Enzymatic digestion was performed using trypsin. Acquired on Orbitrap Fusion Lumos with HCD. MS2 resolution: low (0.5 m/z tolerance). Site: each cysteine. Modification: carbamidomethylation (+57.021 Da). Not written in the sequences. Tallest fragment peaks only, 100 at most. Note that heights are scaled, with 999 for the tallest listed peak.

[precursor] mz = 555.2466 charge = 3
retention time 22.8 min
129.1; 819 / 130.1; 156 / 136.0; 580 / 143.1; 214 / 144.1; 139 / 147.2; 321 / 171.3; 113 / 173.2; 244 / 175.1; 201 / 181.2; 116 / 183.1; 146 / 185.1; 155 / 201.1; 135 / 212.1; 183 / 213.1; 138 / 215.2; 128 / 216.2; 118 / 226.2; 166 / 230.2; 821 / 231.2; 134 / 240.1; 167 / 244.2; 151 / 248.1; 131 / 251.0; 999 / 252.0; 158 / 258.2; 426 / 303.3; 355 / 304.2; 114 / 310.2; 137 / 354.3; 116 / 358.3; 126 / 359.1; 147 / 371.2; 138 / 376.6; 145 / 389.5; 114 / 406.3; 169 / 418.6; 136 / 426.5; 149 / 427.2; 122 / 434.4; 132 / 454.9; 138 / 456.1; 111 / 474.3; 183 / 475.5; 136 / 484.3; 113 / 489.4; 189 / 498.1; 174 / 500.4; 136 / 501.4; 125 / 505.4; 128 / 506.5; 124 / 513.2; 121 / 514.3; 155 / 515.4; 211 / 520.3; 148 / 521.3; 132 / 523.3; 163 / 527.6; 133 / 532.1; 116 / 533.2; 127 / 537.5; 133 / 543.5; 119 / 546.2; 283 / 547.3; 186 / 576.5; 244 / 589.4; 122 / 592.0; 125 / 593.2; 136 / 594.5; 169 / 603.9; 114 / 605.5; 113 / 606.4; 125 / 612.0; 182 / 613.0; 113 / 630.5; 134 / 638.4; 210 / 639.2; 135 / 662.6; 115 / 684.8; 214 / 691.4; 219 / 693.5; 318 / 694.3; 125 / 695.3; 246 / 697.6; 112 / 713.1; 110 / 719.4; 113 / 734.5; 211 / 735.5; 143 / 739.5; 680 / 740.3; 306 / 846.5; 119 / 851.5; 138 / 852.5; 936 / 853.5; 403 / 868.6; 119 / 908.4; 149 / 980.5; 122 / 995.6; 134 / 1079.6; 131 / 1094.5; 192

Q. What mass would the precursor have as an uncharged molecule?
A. Evaluating 3 × (m/z − 1.00728) gives 1662.718 Da.

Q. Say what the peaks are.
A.
147.2 → y1 +K
248.1 → y2 +T
489.4 → y4 +LQ
576.5 → y5 +S
691.4 → y6 +D
851.5 → y7 +C
980.5 → y8 +E
1094.5 → y9 +N
612.0 → y10 2+ +K
693.5 → y11 2+ +Y
129.1 → y1-H2O
230.2 → y2-H2O
251.0 → a2
136.0 → imm Y

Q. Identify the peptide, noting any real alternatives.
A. DYYKNECDSLQTK (confidence 99%)

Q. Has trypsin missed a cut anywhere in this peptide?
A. Missed cleavages: 1; C-terminal to K4.

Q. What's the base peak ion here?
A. The peak at m/z 251.0 is assigned to a2, which represents the first 2 residues (DY), charge 1+, minus CO.

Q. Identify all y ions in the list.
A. y1, y2, y4, y5, y6, y7, y8, y9, y10 and y11.